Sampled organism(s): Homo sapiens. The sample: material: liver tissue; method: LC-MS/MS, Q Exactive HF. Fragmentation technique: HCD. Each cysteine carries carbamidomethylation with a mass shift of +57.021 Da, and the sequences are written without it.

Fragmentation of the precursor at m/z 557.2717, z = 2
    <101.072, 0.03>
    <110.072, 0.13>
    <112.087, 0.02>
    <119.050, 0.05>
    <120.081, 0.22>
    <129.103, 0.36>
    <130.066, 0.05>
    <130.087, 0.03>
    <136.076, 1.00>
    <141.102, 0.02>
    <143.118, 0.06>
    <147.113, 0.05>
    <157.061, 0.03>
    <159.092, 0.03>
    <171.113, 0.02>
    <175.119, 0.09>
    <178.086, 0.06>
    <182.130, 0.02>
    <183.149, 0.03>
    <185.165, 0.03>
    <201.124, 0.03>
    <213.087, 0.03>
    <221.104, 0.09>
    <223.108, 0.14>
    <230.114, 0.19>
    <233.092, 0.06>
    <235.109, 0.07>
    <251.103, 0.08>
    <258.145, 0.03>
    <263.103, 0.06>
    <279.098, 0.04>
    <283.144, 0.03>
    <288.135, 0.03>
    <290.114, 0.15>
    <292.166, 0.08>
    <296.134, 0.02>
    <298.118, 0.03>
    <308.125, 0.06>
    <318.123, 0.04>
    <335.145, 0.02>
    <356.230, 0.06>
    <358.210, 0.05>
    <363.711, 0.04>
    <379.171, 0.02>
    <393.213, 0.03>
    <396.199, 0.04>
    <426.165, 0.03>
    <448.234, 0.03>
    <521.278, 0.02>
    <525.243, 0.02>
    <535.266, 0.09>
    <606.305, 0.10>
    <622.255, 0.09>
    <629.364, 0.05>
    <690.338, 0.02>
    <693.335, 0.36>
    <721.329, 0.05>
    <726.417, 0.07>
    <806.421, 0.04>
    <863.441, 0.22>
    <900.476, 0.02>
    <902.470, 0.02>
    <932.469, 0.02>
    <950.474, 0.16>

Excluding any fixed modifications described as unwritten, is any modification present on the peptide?
The answer is no.

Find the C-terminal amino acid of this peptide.
R, arginine.

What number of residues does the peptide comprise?
10 amino acid residues.

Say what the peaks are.
175.119 → y1
448.234 → y3
535.266 → y4
606.305 → y5
693.335 → y6
806.421 → y7
863.441 → y8
950.474 → y9
251.103 → b2
308.125 → b3
318.123 → y2-NH3
932.469 → y9-H2O
233.092 → b2-H2O
290.114 → b3-H2O
223.108 → a2
143.118 → int. GL-CO
171.113 → int. GL
201.124 → int. LS
258.145 → int. SGL
112.087 → imm R-NH3
136.076 → imm Y

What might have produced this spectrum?
YSGLSASLCR 0.99

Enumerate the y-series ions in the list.
y1, y3, y4, y5, y6, y7, y8 and y9.